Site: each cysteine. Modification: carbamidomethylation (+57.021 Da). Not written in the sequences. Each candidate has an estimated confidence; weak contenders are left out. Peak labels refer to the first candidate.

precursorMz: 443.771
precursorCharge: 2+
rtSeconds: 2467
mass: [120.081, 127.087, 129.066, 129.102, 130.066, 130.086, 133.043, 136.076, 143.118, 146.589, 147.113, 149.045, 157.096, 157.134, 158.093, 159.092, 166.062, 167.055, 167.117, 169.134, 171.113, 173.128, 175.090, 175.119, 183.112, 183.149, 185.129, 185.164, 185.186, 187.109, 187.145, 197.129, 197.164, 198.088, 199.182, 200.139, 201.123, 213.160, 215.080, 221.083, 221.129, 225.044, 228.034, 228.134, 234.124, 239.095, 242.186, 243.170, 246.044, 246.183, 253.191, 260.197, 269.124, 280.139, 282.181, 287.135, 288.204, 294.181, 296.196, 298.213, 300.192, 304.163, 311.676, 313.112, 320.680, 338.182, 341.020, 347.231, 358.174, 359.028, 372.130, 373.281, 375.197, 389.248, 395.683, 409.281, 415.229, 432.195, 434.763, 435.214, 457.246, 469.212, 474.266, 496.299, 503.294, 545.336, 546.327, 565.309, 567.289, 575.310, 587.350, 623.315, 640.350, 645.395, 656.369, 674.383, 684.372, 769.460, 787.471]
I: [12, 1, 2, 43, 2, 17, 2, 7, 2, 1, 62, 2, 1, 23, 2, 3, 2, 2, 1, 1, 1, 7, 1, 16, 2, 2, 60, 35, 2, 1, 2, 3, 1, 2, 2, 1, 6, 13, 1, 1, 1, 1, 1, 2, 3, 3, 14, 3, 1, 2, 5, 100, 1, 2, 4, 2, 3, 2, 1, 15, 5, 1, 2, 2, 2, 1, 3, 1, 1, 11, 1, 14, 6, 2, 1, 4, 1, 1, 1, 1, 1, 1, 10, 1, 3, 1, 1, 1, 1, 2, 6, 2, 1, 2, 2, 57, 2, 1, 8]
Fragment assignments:
| m/z | ion |
|---|---|
| 175.119 | y1 +R |
| 304.163 | y2 +E |
| 375.197 | y3 +A |
| 474.266 | y4 +V |
| 587.350 | y5 +L |
| 294.181 | y5 2+ |
| 674.383 | y6 +S |
| 787.471 | y7 +L |
| 213.160 | b2 +VL |
| 300.192 | b3 +S |
| 158.093 | y1-NH3 |
| 287.135 | y2-NH3 |
| 358.174 | y3-NH3 |
| 457.246 | y4-NH3 |
| 656.369 | y6-H2O |
| 769.460 | y7-H2O |
| 282.181 | b3-H2O |
| 185.164 | a2 |
| 434.763 | prec-H2O 2+ |
Candidates:
- VLSLVAER - 0.99
Mods: none
Theoretical neutral mass: 885.5284 Da
Explained intensity: 25%
Backbone bonds with an ion: 7 of 7
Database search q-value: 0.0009
Source protein: Complement C4B (Chido/Rodgers blood group) (LOC127366977, A0A8C4ES51)
Taxon: Dicentrarchus labrax
Precursor neutral mass: 885.527 Da

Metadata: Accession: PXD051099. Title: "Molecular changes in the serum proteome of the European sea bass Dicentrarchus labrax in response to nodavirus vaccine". The material is from Dicentrarchus labrax. The sample: material: blood serum. The digestion used trypsin. What were the spectra measured on? Orbitrap Exploris 480.